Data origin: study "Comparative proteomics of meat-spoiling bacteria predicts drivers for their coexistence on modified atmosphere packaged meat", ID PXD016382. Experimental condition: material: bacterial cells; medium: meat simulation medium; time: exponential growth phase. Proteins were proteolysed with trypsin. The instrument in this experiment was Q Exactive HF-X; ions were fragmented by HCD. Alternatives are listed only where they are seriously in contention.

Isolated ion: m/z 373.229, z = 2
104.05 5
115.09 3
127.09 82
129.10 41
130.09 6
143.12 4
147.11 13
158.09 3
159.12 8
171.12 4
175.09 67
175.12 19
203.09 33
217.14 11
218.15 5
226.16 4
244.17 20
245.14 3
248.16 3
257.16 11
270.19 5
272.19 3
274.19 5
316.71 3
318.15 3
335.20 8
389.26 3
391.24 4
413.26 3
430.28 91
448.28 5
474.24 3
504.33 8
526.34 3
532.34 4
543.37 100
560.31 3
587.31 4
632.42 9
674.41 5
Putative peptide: AMIGVVR (confidence 98%)
Chemical formula: C32H60N10O8S
Intensity explained: 61%
Bonds covered: 5 of 6
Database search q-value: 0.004
Protein match: Glycine--tRNA ligase beta subunit (glyS, A0A1D2LCX4)
Organism: Brochothrix thermosphacta
Order not fixed by the main ion series: G4-V5
Ion assignments: 175.12 (y1), 274.19 (y2), 430.28 (y4), 543.37 (y5), 272.19 (y5++), 674.41 (y6), 203.09 (b2), 158.09 (y1-NH3), 257.16 (y2-NH3), 413.26 (y4-NH3), 526.34 (y5-NH3), 175.09 (a2), 143.12 (internal-IG-CO), 171.12 (internal-IG), 217.14 (internal-MI-CO), 245.14 (internal-MI), 270.19 (internal-IGV), 104.05 (imm. M)